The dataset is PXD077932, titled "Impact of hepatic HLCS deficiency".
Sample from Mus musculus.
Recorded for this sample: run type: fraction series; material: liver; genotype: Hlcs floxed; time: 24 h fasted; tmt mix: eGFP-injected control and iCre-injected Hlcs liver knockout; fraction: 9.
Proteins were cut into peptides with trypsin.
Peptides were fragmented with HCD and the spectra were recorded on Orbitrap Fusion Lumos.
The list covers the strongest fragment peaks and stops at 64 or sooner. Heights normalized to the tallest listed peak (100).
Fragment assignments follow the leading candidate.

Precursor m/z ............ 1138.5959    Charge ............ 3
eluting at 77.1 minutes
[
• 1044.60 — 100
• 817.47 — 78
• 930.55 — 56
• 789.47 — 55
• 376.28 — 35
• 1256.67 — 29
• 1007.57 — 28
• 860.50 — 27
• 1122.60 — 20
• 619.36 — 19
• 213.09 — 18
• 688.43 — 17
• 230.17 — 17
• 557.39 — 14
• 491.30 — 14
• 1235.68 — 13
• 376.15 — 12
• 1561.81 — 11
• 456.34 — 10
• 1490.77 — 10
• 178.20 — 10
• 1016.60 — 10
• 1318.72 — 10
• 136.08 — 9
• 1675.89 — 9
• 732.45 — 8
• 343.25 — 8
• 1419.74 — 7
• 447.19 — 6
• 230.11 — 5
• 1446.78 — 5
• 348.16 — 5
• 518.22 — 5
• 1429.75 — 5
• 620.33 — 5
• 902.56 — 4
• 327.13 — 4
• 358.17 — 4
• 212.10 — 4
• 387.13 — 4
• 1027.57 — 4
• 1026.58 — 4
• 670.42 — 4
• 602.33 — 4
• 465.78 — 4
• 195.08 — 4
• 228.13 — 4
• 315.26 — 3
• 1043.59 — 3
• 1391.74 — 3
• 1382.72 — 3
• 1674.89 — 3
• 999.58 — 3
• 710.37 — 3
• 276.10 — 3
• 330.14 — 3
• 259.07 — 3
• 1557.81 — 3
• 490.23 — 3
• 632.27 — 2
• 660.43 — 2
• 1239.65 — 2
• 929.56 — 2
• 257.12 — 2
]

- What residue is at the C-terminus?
  K (lysine).

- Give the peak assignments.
  y1 +K[TMT6plex] at 376.28, y2 +D at 491.30, y3 +Q at 619.36, y4 +L at 732.45, y5 +G at 789.47, y6 +A at 860.50, y7 +F at 1007.57, y8 +D at 1122.60, y9 +L at 1235.68, y10 +M[Oxidation] at 1382.72, b1 +[TMT6plex]-L at 343.25, b2 +L at 456.34, b3 +T at 557.39, b4 +M at 688.43, b5 +E at 817.47, b6 +I at 930.55, b7 +N at 1044.60, b9 +PD at 1256.67, b10 +Y at 1419.74, b11 +A at 1490.77, b12 +A at 1561.81, b13 +I at 1674.89, y3-17 at 602.33, y10-64 at 1318.72, y11-64 at 1446.78, y13-64 at 1675.89, b4-18 at 670.42, b7-18 at 1026.58, b7-17 at 1027.57, b9-17 at 1239.65, a1 at 315.26, a4 at 660.43, a6 at 902.56, a7 at 1016.60, a10 at 1391.74, internal-NP at 212.10, internal-PD at 213.09, internal-IN at 228.13, internal-TQ at 230.11, internal-QQ at 257.12, internal-QM[Oxidation] at 276.10, internal-NPD at 327.13, internal-TQQ at 358.17, internal-PDY at 376.15, internal-PDYA at 447.19, internal-PDYAA at 518.22, immonium Y at 136.08, whole tag at 230.17

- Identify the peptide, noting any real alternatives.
  [TMT6plex]-LLTMEINPDYAAITQQM[Oxidation]LDFAGLQDK[TMT6plex] - firm, 99%

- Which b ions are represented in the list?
  b1, b2, b3, b4, b5, b6, b7, b9, b10, b11, b12 and b13.

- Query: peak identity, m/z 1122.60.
  m/z 1122.60 is identified as y8, representing the last 8 residues (DFAGLQDK), charge 1+.

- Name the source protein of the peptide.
  Catechol O-methyltransferase (Comt, O88587), residues 129 to 154.

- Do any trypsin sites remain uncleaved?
  No missed sites.